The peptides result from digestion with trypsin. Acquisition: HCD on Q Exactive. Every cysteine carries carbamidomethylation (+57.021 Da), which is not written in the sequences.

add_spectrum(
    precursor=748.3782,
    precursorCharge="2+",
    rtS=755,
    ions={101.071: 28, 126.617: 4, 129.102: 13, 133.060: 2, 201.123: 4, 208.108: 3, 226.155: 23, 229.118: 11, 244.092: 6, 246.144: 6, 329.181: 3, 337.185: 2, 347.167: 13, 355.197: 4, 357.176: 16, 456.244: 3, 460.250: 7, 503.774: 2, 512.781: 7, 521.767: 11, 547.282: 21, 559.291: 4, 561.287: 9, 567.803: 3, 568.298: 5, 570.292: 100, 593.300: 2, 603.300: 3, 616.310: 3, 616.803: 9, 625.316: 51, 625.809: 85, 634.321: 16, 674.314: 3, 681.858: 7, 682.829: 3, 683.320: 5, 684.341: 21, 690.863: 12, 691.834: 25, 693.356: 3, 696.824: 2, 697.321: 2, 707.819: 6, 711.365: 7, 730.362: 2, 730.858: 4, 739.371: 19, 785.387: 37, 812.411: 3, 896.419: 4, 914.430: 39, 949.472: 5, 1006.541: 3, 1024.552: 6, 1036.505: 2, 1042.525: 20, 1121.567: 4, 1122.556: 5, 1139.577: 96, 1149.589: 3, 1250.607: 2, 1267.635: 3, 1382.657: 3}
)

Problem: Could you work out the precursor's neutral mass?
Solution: 1494.742 Da, calculated as (m/z − 1.00728) × 2.

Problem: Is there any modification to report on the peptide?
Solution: Negative.

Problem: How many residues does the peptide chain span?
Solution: 13 residues.

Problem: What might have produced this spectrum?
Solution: IDQPKETHSIGRD, 0.99

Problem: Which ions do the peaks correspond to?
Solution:
570.29: y10++
1139.58: y10
625.81: y11-NH3++
625.32: y11-H2O++
914.43: y8
785.39: y7
101.07: Q immonium
691.83: y12++
226.16: int. PK
547.28: y5
684.34: y6
1042.53: y9
739.37: precursor-H2O++
634.32: y11++
357.18: b3
347.17: y3
229.12: b2
521.77: y9++
561.29: y10-H2O++
711.37: b6
681.86: b12++
460.25: y4
244.09: int. DQ
949.47: b8
1122.56: y10-NH3
683.32: y12-NH3++
1121.57: y10-H2O
896.42: y8-H2O
355.20: int. PKE
201.12: a2
682.83: y12-H2O++
812.41: b7
1267.64: y11
1382.66: y12
693.36: b6-H2O
1149.59: b10
329.18: a3
456.24: int. PKET
337.19: int. PKE-H2O
1250.61: y11-NH3
593.30: int. PKETH
1036.51: b9

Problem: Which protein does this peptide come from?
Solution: Ester hydrolase C11orf54 (C11orf54, Q9H0W9), residues 303 to 315.

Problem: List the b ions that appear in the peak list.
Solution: b2, b3, b6, b7, b8, b9, b10 and b12.

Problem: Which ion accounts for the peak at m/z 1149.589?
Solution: The ion b10 accounts for m/z 1149.589: the first 10 residues (IDQPKETHSI), charge 1+.

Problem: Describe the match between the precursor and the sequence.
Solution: Error -0.5 ppm vs. calculated m/z 748.3786.